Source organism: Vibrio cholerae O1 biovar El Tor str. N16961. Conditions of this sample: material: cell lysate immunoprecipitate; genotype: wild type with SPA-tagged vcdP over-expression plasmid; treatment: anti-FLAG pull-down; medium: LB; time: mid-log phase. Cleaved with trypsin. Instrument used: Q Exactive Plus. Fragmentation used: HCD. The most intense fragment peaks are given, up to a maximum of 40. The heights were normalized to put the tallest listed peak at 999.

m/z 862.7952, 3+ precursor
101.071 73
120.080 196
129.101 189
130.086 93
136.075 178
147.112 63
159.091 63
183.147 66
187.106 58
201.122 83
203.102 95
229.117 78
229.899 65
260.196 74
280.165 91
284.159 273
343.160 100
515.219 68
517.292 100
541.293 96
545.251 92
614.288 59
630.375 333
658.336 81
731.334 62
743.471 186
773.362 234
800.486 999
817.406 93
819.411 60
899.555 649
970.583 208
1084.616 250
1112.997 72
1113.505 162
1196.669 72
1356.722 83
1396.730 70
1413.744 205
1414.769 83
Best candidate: TTVQDIDITSVGGSQNAVGIIDAALK
Confidence: 0.99
Next best: nothing close
PTMs: none; Chemical formula: C110H188N30O41; Calculated monoisotopic mass: 2585.3548 Da; Matched intensity: 76%; Bonds covered: 15 of 25; Protein match: Flagellin A (flaA, P0C6C3); Protein positions: 276-301; Taxon: Vibrio cholerae; Residues whose order the peaks leave open: V3-D5, I8-V11, G13-Q15, D22-A24
Assignments:
| m/z | ion |
|---|---|
| 101.07 | imm(Q) |
| 129.10 | y1-H2O |
| 130.09 | y1-NH3 |
| 147.11 | y1 |
| 187.11 | int SV |
| 201.12 | int TV |
| 203.10 | b2 |
| 229.12 | int DI |
| 260.20 | y2 |
| 284.16 | b3-H2O |
| 343.16 | int VQD |
| 517.29 | y5 |
| 545.25 | b5 |
| 630.38 | y6 |
| 658.34 | b6 |
| 743.47 | y7 |
| 773.36 | b7 |
| 800.49 | y8 |
| 899.56 | y9 |
| 970.58 | y10 |
| 1084.62 | y11 |
| 1356.72 | y14 |
| 1396.73 | y15-NH3 |
| 1413.74 | y15 |